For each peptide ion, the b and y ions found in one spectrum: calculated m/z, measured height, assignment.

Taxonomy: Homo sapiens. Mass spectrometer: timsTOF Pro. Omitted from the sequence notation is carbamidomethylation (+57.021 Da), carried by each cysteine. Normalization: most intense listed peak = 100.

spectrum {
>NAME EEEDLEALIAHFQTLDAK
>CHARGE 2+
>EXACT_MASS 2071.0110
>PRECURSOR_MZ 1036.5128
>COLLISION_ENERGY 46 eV
m/z (Th),Abundance,ion
259.092,71.6,b2+
333.177,43.2,y3+
388.135,100.0,b3+
503.162,59.3,b4+
616.246,75.3,b5+
675.367,79.0,y6+
745.289,48.1,b6+
816.326,13.6,b7+
822.436,53.1,y7+
929.410,27.1,b8+
959.495,37.0,y8+
1042.494,13.6,b9+
1143.616,62.9,y10+
1250.590,29.6,b11+
1397.658,46.9,b12+
}

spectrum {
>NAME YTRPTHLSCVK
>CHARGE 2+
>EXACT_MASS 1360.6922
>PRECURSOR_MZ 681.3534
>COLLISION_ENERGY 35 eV
m/z (Th),Abundance,ion
246.181,62.6,y2+
406.212,42.2,y3+
421.219,77.1,b3+
493.244,60.3,y4+
606.328,60.3,y5+
619.320,100.0,b5+
756.379,73.5,b6+
869.463,81.9,b7+
941.487,73.5,y8+
956.495,31.3,b8+
1198.636,13.3,y10+
1215.594,13.3,b10+
}

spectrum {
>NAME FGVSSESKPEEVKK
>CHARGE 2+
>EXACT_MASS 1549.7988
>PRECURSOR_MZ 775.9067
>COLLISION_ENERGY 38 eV
m/z (Th),Abundance,ion
275.208,69.1,y2+
304.166,92.6,b3+
374.276,87.6,y3+
391.198,21.0,b4+
607.272,61.7,b6+
729.414,33.3,y6+
822.399,100.0,b8+
1073.584,86.4,y9+
1276.606,59.3,b12+
}

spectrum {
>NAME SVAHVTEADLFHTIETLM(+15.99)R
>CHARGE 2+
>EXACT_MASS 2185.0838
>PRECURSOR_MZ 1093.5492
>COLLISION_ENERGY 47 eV
m/z (Th),Abundance,ion
395.204,100.0,b4+
435.238,43.8,y3+
494.272,97.5,b5+
536.286,28.8,y4+
595.320,30.0,b6+
665.329,53.8,y5+
724.362,70.0,b7+
795.400,53.8,b8+
879.460,32.5,y7+
910.427,26.2,b9+
1016.519,86.2,y8+
1023.511,62.5,b10+
1163.588,58.7,y9+
1170.579,12.5,b11+
1521.770,53.8,b14+
}

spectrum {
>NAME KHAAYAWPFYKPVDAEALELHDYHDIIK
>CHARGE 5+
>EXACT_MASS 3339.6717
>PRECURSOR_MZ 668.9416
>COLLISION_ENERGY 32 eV
m/z (Th),Abundance,ion
260.197,22.6,y2+
266.161,10.3,b2+
321.672,28.6,b6++
337.198,32.1,b3+
373.281,21.4,y3+
408.235,20.1,b4+
414.711,26.9,b7++
488.308,15.8,y4+
520.762,19.2,y8++
571.299,44.9,b5+
577.304,18.4,y9++
625.367,4.3,y5+
641.825,20.1,y10++
642.336,100.0,b6+
682.351,19.7,b11++
698.367,9.4,y11++
733.886,33.8,y12++
788.430,23.9,y6+
798.407,37.2,y13++
828.415,31.2,b7+
833.925,30.8,y14++
891.439,18.8,y15++
903.457,18.8,y7+
925.468,4.3,b8+
940.973,27.3,y16++
989.499,36.7,y17++
1040.516,4.3,y8+
1053.547,25.6,y18++
1072.536,26.5,b9+
1135.079,17.1,y19++
1153.600,5.6,y9+
1208.613,4.3,y20++
}

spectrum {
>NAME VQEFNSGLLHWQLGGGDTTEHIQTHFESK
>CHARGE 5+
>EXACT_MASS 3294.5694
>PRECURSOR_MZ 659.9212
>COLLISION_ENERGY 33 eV
m/z (Th),Abundance,ion
357.177,65.9,b3+
363.187,66.7,y3+
504.245,36.4,b4+
510.256,100.0,y4+
563.288,67.4,b10++
563.786,81.4,y9++
618.288,29.5,b5+
647.315,33.3,y5+
656.328,36.4,b11++
678.831,77.5,y11++
720.357,61.2,b12++
729.355,30.2,y12++
748.362,58.2,y6+
762.342,62.0,b7+
786.868,65.1,y13++
805.410,25.6,b14++
815.379,55.0,y14++
843.890,86.8,y15++
872.400,94.6,y16++
876.421,23.3,y7+
928.942,35.7,y17++
989.505,8.5,y8+
992.972,17.8,y18++
1086.011,30.2,y19++
1126.564,20.9,y9+
1154.541,62.0,y20++
1210.585,42.6,b22++
1629.750,40.3,y14+
}

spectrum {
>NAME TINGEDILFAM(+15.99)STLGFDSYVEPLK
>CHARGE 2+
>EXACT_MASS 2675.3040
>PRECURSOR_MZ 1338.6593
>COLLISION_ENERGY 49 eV
m/z (Th),Abundance,ion
357.250,63.5,y3+
486.292,100.0,y4+
585.361,45.9,y5+
630.273,31.8,b6+
743.357,38.8,b7+
748.424,62.4,y6+
835.456,82.4,y7+
856.441,27.1,b8+
1003.509,16.5,b9+
1074.547,64.7,b10+
1097.551,29.4,y9+
1154.573,47.1,y10+
1221.582,11.8,b11+
1267.657,12.9,y11+
1368.705,15.3,y12+
1455.737,34.1,y13+
1673.809,12.9,y15+
}

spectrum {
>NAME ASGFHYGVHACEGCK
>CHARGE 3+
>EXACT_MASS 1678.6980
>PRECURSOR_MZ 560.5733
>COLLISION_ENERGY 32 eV
m/z (Th),Abundance,ion
307.143,42.1,y2+
364.165,43.3,y3+
431.171,48.3,y7++
478.722,46.1,b9++
493.208,52.2,y4+
500.225,53.4,b5+
514.241,36.0,b10++
590.747,43.3,y10++
594.256,62.9,b11++
653.238,100.0,y5+
658.777,28.7,b12++
659.277,28.7,y11++
663.289,23.0,b6+
687.288,47.2,b13++
720.310,43.3,b7+
724.275,44.9,y6+
761.322,25.9,y13++
804.838,30.9,y14++
819.378,33.2,b8+
861.334,39.3,y7+
956.437,5.6,b9+
960.403,5.6,y8+
1017.424,34.8,y9+
1180.487,29.8,y10+
}